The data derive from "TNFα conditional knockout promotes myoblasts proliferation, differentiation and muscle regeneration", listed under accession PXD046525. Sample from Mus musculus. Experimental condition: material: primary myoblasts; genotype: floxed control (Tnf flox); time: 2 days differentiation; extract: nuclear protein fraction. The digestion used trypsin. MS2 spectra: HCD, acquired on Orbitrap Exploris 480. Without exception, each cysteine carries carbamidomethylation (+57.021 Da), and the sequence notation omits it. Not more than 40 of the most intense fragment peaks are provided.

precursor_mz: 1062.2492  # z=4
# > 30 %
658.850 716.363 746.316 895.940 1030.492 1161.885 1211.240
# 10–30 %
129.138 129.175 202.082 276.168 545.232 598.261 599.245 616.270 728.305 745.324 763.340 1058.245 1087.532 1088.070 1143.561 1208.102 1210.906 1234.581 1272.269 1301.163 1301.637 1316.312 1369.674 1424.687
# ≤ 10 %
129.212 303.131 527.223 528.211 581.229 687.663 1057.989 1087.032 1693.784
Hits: {"SNTGGQAFPQCVFDHWQILPGDPFDN[Deamidated]SSRPSQVVAETR": "strong"}
Modifications: deamidation on N26; Molecular formula: C185H273N53O61S; Share of listed intensity explained: 78%; Protein: Elongation factor 2 (Eef2, P58252); Neutral mass: 4244.968 Da
Annotated peaks:
ion	m/z
y2	276.168
y12(2+)	658.850
y13(2+)	716.363
y16(2+)	895.940
y19(2+)	1030.492
y20(2+)	1087.032
y21(2+)	1143.561
y30(3+)	1161.885
y31(3+)	1210.906
y32(3+)	1234.581
b2	202.082
b3	303.131
b6	545.232
b7	616.270
b8	763.340
b6-H2O	527.223
b6-NH3	528.211
b7-H2O	598.261
b7-NH3	599.245
b8-H2O	745.324
b8-NH3	746.316
precursor-NH3(4+)	1057.989
precursor-NH3(4+)+i	1058.245
y31(3+)+i	1211.240